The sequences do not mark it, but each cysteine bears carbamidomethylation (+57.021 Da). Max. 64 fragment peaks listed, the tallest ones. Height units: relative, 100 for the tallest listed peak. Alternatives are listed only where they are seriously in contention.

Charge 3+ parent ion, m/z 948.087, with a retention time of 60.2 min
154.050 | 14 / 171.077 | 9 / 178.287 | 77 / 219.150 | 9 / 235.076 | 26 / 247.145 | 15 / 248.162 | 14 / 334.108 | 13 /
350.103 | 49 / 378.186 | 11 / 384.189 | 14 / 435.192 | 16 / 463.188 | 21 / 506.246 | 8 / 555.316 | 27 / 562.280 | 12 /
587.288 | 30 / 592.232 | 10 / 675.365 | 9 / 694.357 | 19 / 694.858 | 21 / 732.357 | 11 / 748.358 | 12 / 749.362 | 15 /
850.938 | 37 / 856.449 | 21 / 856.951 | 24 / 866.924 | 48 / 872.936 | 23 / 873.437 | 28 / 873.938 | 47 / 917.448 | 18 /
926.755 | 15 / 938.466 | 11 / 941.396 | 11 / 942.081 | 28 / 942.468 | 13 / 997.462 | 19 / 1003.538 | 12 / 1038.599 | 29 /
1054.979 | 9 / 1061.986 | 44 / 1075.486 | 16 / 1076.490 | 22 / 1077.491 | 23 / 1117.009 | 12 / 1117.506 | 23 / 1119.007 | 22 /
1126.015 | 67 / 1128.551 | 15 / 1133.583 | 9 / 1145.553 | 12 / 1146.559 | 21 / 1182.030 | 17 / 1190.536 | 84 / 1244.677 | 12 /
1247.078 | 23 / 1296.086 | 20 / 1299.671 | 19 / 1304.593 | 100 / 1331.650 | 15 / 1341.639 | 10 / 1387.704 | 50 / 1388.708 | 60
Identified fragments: y2 (248.162), y12^2 (732.357), y15^2 (917.448), y16^2 (997.462), y17^2 (1061.986), y18^2 (1126.015), y19^2 (1190.536), y20^2 (1247.078), y21^2 (1304.593), b2 (235.076), b3 (350.103), b4 (463.188), b5 (592.232), y18-H2O^2 (1117.009), y18-NH3^2 (1117.506), y19-NH3^2 (1182.030), y21-NH3^2 (1296.086), b2-CH4SO (171.077), a4 (435.192), parent-CH4SO^3 (926.755), parent-H2O^3 (942.081)
Sequence: SM[Oxidation]DLEQECEQLRE[Methyl]ELNETNSETK
Certainty: very low
Not ruled out: SM[Oxidation]DLEQECEQLREE[Methyl]LNETNSETK, very low; SM[Oxidation]DLEQECEQLREELNE[Methyl]TNSETK, very low; SM[Oxidation]DLEQECEQLREELNETNSE[Methyl]TK, very low
Measured neutral mass: 2841.239 Da

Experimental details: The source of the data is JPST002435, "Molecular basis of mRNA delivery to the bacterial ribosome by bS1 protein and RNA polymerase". Origin (species): Escherichia coli. The study examines how the 30S ribosomal subunit is recruited to mRNAs by ribosomal protein bS1 and RNA polymerase, combining cryo-EM, single-molecule fluorescence and whole-cell cross-linking mass spectrometry. These runs are peptide size-exclusion fractions of one cross-linked E. coli sample enriched by RNA polymerase (RpoB) pull-down, each injected once or twice. Recorded for this sample: fraction: peptide SEC fraction 8. The proteins underwent trypsin digestion. Data were collected with HCD fragmentation on Orbitrap Fusion Lumos.